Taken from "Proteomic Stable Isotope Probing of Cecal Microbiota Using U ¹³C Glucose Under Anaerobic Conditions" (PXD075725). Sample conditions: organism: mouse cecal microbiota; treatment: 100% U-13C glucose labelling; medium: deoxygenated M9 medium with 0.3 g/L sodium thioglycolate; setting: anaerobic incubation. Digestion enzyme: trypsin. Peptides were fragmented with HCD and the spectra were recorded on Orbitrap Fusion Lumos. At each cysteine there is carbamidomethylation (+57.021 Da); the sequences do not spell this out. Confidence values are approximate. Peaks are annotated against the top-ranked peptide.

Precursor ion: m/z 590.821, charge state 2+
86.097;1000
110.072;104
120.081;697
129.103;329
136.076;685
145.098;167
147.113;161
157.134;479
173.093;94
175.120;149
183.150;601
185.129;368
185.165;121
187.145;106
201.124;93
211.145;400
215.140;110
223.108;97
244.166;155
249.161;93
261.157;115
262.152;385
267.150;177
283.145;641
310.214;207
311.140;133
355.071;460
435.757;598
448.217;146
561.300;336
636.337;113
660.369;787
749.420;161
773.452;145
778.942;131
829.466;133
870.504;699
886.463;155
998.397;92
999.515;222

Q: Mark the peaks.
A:
  175.12 y1+
  262.15 y2+
  448.22 y4+
  561.30 y5+
  660.37 y6+
  773.45 y7+
  870.50 y8+
  435.76 y8++
  311.14 b2+
  283.15 a2+
  157.13 int. IA-CO
  183.15 int. PI-CO
  185.13 int. IA
  211.15 int. PI
  310.21 int. PIV
  86.10 imm L/I
  120.08 imm F
  136.08 imm Y

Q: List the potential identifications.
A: FYPIVIADSR
Estimated confidence: 99%
Also possible: n/a

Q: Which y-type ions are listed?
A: y1, y2, y4, y5, y6, y7 and y8.

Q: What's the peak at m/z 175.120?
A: It is y1+ at m/z 175.120: the last residue (R), charge 1+.

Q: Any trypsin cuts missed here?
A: No, none.

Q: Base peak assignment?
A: m/z 86.097 = imm L/I; the immonium ion of leucine or isoleucine.